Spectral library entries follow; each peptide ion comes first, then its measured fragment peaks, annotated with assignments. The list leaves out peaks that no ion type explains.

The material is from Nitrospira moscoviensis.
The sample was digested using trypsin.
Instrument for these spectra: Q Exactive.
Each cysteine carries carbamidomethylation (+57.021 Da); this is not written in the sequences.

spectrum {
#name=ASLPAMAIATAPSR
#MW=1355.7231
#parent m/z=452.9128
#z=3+
{104.053, 28} (immonium M)
{112.087, 7} (immonium R-NH3)
{131.081, 18} (a2)
{141.065, 8} (b2-H2O)
{157.108, 5} (y1-H2O)
{158.092, 8} (y1-NH3)
{159.076, 20} (b2)
{175.118, 62} (y1)
{180.104, 27} (y3²⁺)
{245.126, 9} (y2-NH3)
{254.148, 23} (b3-H2O)
{262.150, 7} (y2)
{274.121, 6} (internal AMA)
{292.659, 10} (y6-H2O²⁺)
{300.136, 43} (internal PAM)
{341.189, 12} (y3-H2O)
{342.175, 43} (y3-NH3)
{351.198, 18} (b4-H2O)
{359.202, 87} (y3)
{371.173, 63} (internal PAMA)
{413.214, 6} (y4-NH3)
{422.237, 8} (b5-H2O)
{430.239, 41} (y4)
{484.255, 18} (internal PAMAI)
{513.275, 6} (y5-H2O)
{531.286, 86} (y5)
{553.275, 21} (b6-H2O)
{584.308, 23} (y6-H2O)
{602.321, 100} (y6)
{624.310, 13} (b7-H2O)
{642.320, 5} (b7)
{715.405, 27} (y7)
{786.443, 20} (y8)
{899.467, 6} (y9-H2O)
{917.482, 15} (y9)
}
Confidence in the match: very high